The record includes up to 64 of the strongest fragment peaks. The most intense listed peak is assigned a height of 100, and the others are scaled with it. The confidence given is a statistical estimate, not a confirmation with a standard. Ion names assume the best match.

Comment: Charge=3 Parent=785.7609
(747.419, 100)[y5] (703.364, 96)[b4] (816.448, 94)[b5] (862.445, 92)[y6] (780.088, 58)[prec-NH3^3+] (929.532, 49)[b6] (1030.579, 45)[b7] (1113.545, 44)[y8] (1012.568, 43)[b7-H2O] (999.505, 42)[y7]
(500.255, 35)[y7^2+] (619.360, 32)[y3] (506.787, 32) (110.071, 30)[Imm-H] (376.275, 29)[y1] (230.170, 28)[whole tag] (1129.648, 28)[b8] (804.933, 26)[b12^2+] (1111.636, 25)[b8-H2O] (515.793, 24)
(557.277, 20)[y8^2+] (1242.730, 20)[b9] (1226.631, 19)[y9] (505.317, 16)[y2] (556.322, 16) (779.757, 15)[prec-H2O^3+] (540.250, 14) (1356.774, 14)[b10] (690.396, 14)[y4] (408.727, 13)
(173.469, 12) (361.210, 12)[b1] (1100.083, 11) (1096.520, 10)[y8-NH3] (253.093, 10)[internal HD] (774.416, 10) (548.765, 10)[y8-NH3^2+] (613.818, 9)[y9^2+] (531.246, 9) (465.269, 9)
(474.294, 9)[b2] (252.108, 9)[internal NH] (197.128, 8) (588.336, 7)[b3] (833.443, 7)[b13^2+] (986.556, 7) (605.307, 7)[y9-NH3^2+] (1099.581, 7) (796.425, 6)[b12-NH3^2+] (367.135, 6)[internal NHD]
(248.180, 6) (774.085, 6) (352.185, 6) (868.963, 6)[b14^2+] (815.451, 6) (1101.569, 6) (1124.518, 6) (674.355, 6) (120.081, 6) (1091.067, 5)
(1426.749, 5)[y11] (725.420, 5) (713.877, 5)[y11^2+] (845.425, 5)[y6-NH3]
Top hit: [+229.1629]-MLNDIITVINHDGANEK[+229.1629]
Match probability: 99%
Chemical formula: C96[13C]8H173N25[15N]2O32S | Theoretical neutral mass: 2354.2670 Da | Organism: Chaetomium thermophilum | Measured neutral mass: 2354.261 Da | Order not shown by the fragments: none

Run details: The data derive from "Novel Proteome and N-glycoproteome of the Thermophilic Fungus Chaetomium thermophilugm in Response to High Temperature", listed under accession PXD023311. Material from Thermochaetoides thermophila was analysed. Recorded for this sample: strain: CGMCC 3.17990; material: mycelium; medium: CCM medium; time: 3 days growth; temperature: 30, 50 and 55 °C mixed in one TMT set; fraction: 4. Proteins were subjected to digestion with trypsin. The spectra come from Q Exactive Plus, and fragmentation was by HCD.